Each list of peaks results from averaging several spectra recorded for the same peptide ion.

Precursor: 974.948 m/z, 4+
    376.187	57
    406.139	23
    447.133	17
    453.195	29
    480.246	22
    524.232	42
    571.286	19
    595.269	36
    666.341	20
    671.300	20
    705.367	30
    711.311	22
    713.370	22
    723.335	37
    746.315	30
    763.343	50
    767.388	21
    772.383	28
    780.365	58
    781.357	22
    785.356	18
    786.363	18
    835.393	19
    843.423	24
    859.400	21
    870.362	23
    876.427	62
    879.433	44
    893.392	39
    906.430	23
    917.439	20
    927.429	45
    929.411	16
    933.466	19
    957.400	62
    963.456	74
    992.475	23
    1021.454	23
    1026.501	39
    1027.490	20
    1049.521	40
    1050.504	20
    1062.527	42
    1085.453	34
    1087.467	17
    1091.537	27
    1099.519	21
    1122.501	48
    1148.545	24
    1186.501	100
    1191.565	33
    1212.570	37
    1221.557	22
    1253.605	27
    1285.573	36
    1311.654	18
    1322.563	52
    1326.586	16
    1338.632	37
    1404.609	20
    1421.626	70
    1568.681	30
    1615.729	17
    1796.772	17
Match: SGM(ox)NPFLLDSEDVFIDLLTDSGTGAVTQSM(ox)QAAM(ox)MR
Confidence: 45%
Competing matches: SGM(ox)NPFLLDSEDVFIDLLTDSGTGAVTQSM(ox)QAAMM(ox)R, 45%
Protein: Tryptophanase (tnaA, P0A853)
Taxon: Escherichia coli
Annotated peaks, assuming the first: 376.187 int. FID; 406.139 b(4); 447.133 int. DSED; 453.195 y(3); 524.232 y(4); 595.269 y(5); 723.335 y(6); 746.315 b(7)-NH3; 763.343 b(7); 859.400 b(8)-NH3; 870.362 y(7); 876.427 b(8); 893.392 y(8)-CH4SO; 957.400 y(8); 1021.454 y(9)-CH4SO; 1085.453 y(9); 1122.501 y(10)-CH4SO; 1186.501 y(10); 1221.557 y(11)-CH4SO; 1285.573 y(11); 1322.563 b(12); 1404.609 b(13)-NH3; 1421.626 b(13); 1568.681 b(14)

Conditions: The sample analysed here came from Escherichia coli. Fragmentation used: HCD.